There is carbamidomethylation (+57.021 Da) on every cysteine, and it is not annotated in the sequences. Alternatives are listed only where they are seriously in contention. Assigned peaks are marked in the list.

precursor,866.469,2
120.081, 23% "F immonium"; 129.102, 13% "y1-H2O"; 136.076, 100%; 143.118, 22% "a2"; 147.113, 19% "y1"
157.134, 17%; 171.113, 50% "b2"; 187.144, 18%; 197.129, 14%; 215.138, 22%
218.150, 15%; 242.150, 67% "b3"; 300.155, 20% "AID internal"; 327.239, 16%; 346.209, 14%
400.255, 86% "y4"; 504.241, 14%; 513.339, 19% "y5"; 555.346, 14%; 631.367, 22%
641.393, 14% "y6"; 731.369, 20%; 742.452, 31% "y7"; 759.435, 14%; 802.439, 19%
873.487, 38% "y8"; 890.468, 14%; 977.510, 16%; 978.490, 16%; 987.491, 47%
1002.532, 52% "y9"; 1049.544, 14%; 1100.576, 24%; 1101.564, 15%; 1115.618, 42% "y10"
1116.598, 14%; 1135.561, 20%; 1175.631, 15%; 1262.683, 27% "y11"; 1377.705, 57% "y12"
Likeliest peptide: VAAIDFLEMTQLPGVK, probability 0.99
Elemental formula: C79H130N18O23S
Bonds covered: 12 of 15
Precursor neutral mass: 1730.923 Da
Likely interfering peptide: GLITAVLSSDPEVNVIGQAGDALEAR/3 at m/z 865.80, with 555.346 = b6, 731.369 = y7, 987.491 = y10, 1100.576 = y11

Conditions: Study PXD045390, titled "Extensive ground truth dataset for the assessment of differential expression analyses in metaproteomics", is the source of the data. For digestion, trypsin was used. Recorded with HCD fragmentation (instrument: Orbitrap Exploris 480).